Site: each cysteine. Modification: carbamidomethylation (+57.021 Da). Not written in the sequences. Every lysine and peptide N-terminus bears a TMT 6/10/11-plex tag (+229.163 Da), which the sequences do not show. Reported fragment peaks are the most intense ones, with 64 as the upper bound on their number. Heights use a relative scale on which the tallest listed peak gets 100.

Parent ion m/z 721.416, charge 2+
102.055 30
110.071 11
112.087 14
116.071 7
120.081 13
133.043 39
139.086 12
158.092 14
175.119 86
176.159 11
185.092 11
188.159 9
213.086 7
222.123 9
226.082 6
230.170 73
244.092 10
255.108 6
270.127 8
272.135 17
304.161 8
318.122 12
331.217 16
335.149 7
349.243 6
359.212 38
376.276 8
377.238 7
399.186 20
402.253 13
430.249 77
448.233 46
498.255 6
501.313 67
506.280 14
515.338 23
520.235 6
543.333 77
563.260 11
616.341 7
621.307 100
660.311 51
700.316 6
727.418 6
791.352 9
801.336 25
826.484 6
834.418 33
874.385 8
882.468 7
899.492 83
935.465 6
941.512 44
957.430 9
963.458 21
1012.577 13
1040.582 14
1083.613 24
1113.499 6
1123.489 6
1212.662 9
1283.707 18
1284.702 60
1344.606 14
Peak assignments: 175.119: y1 +R | 501.313: y4 +VIN | 616.341: y5 +D | 899.492: y8 +PSV | 1012.577: y9 +I | 1083.613: y10 +A | 359.212: b1 +E | 430.249: b2 +A | 543.333: b3 +I | 727.418: b5 +PS | 826.484: b6 +V | 941.512: b7 +D | 1040.582: b8 +V | 158.092: y1-NH3 | 272.135: y2-NH3 | 882.468: y8-NH3 | 331.217: a1 | 515.338: a3 | 185.092: internal-PS | 399.186: internal-PSVD | 498.255: internal-PSVDV | 102.055: E immonium | 112.087: R-NH3 immonium | 230.170: intact tag
ID: EAIPSVDVINR, almost certain
Modifications: only the fixed ones; Matched intensity: 54%; Backbone bonds with an ion: 8 of 10; Protein match: Leucine-rich repeat-containing protein 14 (NEMVEDRAFT_v1g244335, A7SCP0); Position in protein: 376-386; Protein's organism: Nematostella vectensis; Stretches of unproven order: P4-S5, I9-N10

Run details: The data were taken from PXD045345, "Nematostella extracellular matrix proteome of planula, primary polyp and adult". Sample origin: Nematostella vectensis. Recorded for this sample: material: decellularized mesoglea (extracellular matrix). Protease: trypsin. The spectra were recorded on Q Exactive.